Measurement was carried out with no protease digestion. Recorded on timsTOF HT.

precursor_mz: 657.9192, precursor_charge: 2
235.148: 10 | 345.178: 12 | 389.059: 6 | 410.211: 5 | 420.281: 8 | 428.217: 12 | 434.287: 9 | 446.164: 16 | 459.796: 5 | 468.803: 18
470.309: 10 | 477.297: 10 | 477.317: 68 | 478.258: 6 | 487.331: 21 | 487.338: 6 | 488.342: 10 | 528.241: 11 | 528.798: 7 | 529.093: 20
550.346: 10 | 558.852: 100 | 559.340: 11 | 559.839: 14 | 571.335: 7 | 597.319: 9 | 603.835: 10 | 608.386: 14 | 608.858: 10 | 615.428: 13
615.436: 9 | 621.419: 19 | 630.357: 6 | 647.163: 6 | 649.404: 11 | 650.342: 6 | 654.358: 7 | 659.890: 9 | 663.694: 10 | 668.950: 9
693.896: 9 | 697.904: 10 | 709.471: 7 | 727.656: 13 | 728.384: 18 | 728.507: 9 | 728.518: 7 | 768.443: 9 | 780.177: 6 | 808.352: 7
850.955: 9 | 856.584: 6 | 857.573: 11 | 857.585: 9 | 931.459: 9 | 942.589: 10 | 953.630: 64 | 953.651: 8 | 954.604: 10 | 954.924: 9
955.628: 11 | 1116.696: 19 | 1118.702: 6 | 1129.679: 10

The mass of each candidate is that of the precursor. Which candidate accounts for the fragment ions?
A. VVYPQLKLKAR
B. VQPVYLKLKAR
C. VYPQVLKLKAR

Answer: A
Compare the matched b and y ions: 9 for A, 4 for B and 5 for C.

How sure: very high, 99%
Peak annotations:
y4 487.338
y5 615.428
y6 728.518
y7 856.584
y8 953.630
y8^2+ 477.317
y9 1116.696
y9^2+ 558.852
y10^2+ 608.386
y4-NH3 470.309
y7-NH3^2+ 420.281
y8-NH3^2+ 468.803
precursor-NH3^2+ 649.404